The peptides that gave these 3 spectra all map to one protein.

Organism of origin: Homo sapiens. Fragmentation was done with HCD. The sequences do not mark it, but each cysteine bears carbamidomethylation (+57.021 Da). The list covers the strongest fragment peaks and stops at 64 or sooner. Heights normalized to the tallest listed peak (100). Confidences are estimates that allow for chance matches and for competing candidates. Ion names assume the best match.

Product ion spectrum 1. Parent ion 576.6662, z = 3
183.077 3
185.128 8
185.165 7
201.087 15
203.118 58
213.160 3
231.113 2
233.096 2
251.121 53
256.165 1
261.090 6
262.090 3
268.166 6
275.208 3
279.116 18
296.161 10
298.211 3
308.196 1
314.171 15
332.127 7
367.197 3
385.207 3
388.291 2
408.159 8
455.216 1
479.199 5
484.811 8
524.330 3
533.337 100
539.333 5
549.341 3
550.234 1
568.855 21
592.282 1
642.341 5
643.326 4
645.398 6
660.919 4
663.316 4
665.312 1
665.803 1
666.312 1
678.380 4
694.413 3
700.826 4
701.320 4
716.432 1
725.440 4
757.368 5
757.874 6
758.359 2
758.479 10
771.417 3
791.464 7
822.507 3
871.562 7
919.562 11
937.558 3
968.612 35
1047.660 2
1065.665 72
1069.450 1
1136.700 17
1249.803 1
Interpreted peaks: 275.21 is y_2, 388.29 is y_3, 645.40 is y_5, 758.48 is y_6, 871.56 is y_7, 968.61 is y_8, 484.81 is y_8 2+, 1065.67 is y_9, 533.34 is y_9 2+, 1136.70 is y_10, 568.86 is y_10 2+, 1249.80 is y_11, 660.92 is y_12 2+, 725.44 is y_13 2+, 279.12 is b_2, 408.16 is b_3, 479.20 is b_4, 592.28 is b_5, 663.32 is b_6, 1047.66 is y_9-H2O, 524.33 is y_9-H2O 2+, 716.43 is y_13-H2O 2+, 251.12 is a_2, 183.08 is internal-EA-H2O, 185.13 is internal-AI, 201.09 is internal-EA, 233.10 is internal-ME-CO, 256.17 is internal-AIA, 261.09 is internal-ME, 296.16 is internal-EAI-H2O, 308.20 is internal-PPL, 314.17 is internal-EAI, 332.13 is internal-MEA, 385.21 is internal-EAIA, 549.34 is internal-PPLLQ, 678.38 is internal-PPLLQE, 694.41 is internal-PLLQEL
Assignment: FMEAIAPPLLQELKK
Match confidence: 99%

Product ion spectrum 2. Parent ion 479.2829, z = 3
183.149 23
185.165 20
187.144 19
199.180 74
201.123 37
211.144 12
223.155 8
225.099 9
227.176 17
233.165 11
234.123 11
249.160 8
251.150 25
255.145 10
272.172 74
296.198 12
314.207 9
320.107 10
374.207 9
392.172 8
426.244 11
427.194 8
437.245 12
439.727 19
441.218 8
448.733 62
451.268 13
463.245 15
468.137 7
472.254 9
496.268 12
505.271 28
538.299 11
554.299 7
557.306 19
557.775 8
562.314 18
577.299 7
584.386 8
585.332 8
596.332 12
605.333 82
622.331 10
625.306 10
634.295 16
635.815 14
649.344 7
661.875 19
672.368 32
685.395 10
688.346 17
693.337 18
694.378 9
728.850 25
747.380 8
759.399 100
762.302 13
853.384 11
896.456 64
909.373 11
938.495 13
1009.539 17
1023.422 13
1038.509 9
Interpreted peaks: 272.17 is y_2, 472.25 is y_4, 585.33 is y_5, 672.37 is y_6, 759.40 is y_7, 896.46 is y_8, 448.73 is y_8 2+, 1009.54 is y_9, 505.27 is y_9 2+, 605.33 is y_11 2+, 661.88 is y_12 2+, 227.18 is b_2, 314.21 is b_3, 255.15 is y_2-NH3, 439.73 is y_8-H2O 2+, 496.27 is y_9-H2O 2+, 596.33 is y_11-H2O 2+, 296.20 is b_3-H2O, 199.18 is a_2, 201.12 is internal-IS, 223.16 is internal-IH-CO, 225.10 is internal-HS, 251.15 is internal-IH, 451.27 is internal-SIIH
Assignment: IISIIHSSLAEPR
Match confidence: 99%

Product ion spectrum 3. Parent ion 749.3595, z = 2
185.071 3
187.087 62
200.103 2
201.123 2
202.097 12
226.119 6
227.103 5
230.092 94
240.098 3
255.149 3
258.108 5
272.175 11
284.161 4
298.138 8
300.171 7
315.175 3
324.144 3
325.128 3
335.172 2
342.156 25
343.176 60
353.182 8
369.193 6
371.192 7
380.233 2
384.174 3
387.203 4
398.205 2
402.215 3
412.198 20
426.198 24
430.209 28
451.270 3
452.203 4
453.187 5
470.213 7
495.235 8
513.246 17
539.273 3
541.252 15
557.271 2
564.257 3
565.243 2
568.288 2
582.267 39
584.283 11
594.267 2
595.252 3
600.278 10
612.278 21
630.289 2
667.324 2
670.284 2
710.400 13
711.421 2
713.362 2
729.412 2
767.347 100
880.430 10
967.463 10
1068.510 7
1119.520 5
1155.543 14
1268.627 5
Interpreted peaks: 342.16 is y_2, 470.21 is y_3, 541.25 is y_4, 767.35 is y_6, 384.17 is y_6 2+, 880.43 is y_7, 967.46 is y_8, 1068.51 is y_9, 1155.54 is y_10, 1268.63 is y_11, 230.09 is b_1, 343.18 is b_2, 430.21 is b_3, 324.14 is y_2-H2O, 452.20 is y_3-H2O, 453.19 is y_3-NH3, 412.20 is b_3-H2O, 513.25 is b_4-H2O, 600.28 is b_5-H2O, 713.36 is b_6-H2O, 202.10 is a_1, 402.22 is a_3, 200.10 is internal-AQ, 201.12 is internal-LS, 227.10 is internal-PE, 298.14 is internal-PEA, 426.20 is internal-PEAQ, 612.28 is internal-PEAQW
Assignment: [+43.0058]-WLSTSIPEAQWH
Match confidence: 99%

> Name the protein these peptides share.
Fatty acid synthase (FASN, P49327).